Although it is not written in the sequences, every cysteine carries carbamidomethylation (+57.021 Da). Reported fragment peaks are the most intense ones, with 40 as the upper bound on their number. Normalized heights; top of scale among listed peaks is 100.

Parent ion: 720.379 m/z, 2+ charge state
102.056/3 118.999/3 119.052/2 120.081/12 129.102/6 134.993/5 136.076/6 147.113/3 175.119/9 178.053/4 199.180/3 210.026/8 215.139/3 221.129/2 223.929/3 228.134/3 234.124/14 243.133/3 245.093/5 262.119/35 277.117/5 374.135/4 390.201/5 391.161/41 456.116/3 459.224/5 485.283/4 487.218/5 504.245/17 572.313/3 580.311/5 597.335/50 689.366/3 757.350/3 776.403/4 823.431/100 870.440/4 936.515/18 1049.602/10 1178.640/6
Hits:
#1 NFELLPEPPVER (confidence 99%)
Cleavages seen: 6 of 11 | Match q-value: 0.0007 | Protein: Glutamate synthase [NADH] (GLT1, Q12680) | Specificity: one end was not made by the enzyme
What each peak is: {"175.119": "y1", "597.335": "y5", "823.431": "y7", "936.515": "y8", "1049.602": "y9", "1178.640": "y10", "262.119": "b2", "391.161": "b3", "504.245": "b4", "580.311": "y5-NH3", "245.093": "b2-NH3", "374.135": "b3-NH3", "487.218": "b4-NH3", "234.124": "a2", "215.139": "EL-CO internal", "243.133": "EL internal", "277.117": "FE internal", "390.201": "FEL internal", "102.056": "immonium E", "120.081": "immonium F"}

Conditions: Species in the dataset: Chlamydomonas reinhardtii and Saccharomyces cerevisiae. Sample details: material: cell lysate; medium: full medium with 2% glucose; extract: GFP-Trap co-immunoprecipitation, on-bead tryptic digest. Proteolytic enzyme: trypsin. Mass spectrometer: Q Exactive HF. Processing: isotope clusters collapsed and converted to charge 1; other peaks left as measured.